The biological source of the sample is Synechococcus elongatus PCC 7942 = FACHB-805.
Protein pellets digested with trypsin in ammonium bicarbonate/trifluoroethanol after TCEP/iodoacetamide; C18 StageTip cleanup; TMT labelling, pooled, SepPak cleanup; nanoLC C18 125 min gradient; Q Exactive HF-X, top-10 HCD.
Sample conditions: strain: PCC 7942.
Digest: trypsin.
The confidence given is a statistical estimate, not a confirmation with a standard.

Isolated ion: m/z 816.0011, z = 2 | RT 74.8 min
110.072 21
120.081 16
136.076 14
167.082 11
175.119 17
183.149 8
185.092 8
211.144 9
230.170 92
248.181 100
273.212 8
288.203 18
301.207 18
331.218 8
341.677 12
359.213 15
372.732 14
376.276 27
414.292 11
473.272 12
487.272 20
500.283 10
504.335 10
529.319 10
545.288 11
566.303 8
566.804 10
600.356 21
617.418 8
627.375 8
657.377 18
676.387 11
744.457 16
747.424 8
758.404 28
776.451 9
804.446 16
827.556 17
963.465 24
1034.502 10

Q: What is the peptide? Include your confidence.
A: [+229.1629]-EQLGFPLLQK[+229.1629] [99%]

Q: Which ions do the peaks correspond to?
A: 376.276 y1, 504.335 y2, 617.418 y3, 827.556 y5, 359.213 b1, 487.272 b2, 600.356 b3, 657.377 b4, 804.446 b5, 331.218 a1, 776.451 a5, 120.081 imm(F), 230.170 intact tag